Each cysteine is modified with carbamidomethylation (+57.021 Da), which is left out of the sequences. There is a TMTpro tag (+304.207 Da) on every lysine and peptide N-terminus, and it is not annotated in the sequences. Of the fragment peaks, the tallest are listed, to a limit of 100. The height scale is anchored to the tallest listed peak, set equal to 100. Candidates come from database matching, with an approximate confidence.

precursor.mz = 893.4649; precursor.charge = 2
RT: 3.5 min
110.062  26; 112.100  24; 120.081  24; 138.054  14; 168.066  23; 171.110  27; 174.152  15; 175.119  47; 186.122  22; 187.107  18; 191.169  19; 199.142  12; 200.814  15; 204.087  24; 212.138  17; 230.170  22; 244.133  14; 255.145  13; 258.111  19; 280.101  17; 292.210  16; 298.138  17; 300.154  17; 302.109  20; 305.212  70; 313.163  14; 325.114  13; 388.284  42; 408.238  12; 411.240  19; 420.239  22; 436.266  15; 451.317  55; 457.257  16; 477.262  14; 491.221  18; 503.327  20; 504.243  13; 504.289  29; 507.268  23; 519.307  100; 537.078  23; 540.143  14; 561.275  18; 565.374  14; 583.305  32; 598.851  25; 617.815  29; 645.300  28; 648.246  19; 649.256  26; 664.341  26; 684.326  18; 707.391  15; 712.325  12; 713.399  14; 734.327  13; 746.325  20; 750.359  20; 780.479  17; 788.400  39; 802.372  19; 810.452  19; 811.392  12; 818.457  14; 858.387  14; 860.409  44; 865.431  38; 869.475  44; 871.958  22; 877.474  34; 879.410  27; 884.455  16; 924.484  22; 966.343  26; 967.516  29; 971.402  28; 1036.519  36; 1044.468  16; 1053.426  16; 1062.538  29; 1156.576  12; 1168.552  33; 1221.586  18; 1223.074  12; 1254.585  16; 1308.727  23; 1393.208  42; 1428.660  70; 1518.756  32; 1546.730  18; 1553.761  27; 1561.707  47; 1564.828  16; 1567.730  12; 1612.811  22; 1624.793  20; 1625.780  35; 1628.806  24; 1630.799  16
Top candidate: DVVDENNMNK, 90%
Calculated mass: 1784.9224 Da | Explained intensity: 13% | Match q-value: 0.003 | Protein match: Neurofibromin (NF1, P21359) | Protein's organism: Homo sapiens | Measured neutral mass: 1784.915 Da | Order not shown by the fragments: D4-E5, N6-N9
Peak identities: 519.31 = b2; 305.21 = whole tag; 451.32 = y1; 1168.55 = y7; 420.24 = b1; 924.48 = y5; 884.46 = prec-H2O^2

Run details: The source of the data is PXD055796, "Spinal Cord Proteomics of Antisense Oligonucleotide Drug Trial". Source organism: Homo sapiens. Conditions of this sample: run type: fraction series; material: spinal cord tissue; extract: high-pH reversed-phase peptide fraction; fraction: 49. Peptides were generated by digestion with trypsin. The instrument was Orbitrap Astral, and the fragmentation method was HCD.